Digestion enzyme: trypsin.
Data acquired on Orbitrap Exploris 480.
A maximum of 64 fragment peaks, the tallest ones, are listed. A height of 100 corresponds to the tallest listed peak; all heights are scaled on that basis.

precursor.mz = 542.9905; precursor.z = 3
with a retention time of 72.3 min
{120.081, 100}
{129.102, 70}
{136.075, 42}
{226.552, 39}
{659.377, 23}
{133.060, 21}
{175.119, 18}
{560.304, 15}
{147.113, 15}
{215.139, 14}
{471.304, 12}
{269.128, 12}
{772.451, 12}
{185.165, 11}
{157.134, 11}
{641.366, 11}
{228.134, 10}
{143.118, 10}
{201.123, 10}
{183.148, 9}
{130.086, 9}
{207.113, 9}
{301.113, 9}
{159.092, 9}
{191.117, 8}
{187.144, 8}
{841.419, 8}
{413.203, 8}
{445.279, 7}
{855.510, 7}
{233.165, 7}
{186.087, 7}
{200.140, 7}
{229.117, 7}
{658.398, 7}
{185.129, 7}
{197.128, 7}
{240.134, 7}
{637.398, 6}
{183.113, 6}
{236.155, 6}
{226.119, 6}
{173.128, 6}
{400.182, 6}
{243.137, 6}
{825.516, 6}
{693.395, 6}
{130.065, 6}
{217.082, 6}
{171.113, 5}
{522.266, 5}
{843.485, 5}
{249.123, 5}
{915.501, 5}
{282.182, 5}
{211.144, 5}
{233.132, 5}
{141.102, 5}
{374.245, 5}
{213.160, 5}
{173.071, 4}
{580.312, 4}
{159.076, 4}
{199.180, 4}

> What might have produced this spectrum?
LNKPIAFALVDANIK [99%]

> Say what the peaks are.
- 120.081: immonium F
- 129.102: y1-H2O+
- 130.086: y1-NH3+
- 147.113: y1+
- 200.140: a2+
- 228.134: b2+
- 282.182: PIA internal
- 301.113: DAN internal
- 374.245: y3+
- 400.182: VDAN internal
- 445.279: y4+
- 560.304: y5+
- 637.398: b6+
- 641.366: y6-H2O+
- 659.377: y6+
- 772.451: y7+
- 843.485: y8+
- 855.510: b8+

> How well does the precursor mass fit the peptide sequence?
Error in ppm: -0.5 (calculated m/z 542.9908).

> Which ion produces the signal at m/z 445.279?
The peak at m/z 445.279 is the ion y4+, which here means the last 4 residues (ANIK), charge 1+.

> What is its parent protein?
Aminomethyltransferase (gcvT, H9UCE8), residues 409 to 423.